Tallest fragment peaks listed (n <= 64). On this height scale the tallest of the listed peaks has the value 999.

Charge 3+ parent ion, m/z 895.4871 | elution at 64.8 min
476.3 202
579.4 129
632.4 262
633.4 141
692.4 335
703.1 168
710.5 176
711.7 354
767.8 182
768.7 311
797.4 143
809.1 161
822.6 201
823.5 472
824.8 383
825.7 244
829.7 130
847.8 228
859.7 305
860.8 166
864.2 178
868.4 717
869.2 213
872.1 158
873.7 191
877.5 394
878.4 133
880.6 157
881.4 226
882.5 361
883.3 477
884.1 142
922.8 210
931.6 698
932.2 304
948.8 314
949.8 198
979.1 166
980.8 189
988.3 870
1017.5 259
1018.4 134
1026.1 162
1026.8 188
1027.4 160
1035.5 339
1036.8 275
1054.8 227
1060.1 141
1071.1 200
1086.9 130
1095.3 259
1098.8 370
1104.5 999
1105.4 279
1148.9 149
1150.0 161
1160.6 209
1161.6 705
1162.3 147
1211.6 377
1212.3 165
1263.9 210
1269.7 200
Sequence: [+26.0157]-AIADVTIIPIGTETPSVSAYVADVQK - 30%
Observed mass: 2683.439 Da
Annotation:
- y12^2, 632.4
- b7-18, 692.4
- b7, 710.5
- b14^2, 711.7
- y7, 822.6
- b8, 823.5
- y17^2, 883.3
- y18^2, 931.6
- b19^2, 932.2
- y19^2, 988.3
- y21^2, 1095.3
- b22^2, 1098.8
- b25^2, 1269.7

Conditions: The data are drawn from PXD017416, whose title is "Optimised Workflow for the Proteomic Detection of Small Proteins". Organism: Bacillus subtilis subsp. subtilis str. 168. Sample details: strain: 168 trp+; material: cells (intracellular proteins); extract: Lys-C digest; method: LTQ Orbitrap Elite, CID. Note that fragmentation was by CID. Fragment tolerance: 0.5 m/z.